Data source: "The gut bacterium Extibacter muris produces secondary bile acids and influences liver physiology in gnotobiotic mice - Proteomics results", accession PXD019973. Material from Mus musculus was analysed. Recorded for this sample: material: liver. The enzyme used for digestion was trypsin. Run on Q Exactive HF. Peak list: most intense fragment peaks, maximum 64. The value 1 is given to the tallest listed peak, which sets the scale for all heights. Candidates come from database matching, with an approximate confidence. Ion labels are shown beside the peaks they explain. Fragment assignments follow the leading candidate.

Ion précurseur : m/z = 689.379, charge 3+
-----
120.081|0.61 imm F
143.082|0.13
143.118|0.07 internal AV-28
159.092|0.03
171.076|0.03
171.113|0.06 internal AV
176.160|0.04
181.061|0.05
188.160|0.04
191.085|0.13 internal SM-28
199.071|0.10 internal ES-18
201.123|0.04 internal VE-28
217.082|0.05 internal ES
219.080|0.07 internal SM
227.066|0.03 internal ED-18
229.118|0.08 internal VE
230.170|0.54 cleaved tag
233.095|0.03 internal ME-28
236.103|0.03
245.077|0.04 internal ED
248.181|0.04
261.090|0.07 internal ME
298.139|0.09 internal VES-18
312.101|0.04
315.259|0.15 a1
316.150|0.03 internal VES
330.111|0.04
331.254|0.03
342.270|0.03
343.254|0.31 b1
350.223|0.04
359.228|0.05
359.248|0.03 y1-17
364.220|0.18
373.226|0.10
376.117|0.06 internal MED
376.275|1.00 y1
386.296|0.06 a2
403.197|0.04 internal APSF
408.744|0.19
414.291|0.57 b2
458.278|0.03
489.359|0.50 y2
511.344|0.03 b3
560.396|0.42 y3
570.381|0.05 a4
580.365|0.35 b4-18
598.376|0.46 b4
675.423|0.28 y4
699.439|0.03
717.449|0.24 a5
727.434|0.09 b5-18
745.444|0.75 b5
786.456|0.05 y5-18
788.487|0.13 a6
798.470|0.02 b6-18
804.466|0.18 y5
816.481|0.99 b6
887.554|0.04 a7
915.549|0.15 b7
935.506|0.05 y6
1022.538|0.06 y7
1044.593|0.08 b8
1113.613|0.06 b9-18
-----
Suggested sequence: [+229.1629]-IAPSFAVESMEDALK[+229.1629] (high, 99%)
PTMs: a TMT 6/10/11-plex tag on the N-terminus and a TMT 6/10/11-plex tag on K15
Formula: C87[13C]8H154N18[15N]2O28S
Calculated monoisotopic mass: 2065.1171 Da
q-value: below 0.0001
Taxon: Mus musculus
Neutral mass: 2065.115 Da
Residues the ladder does not order: none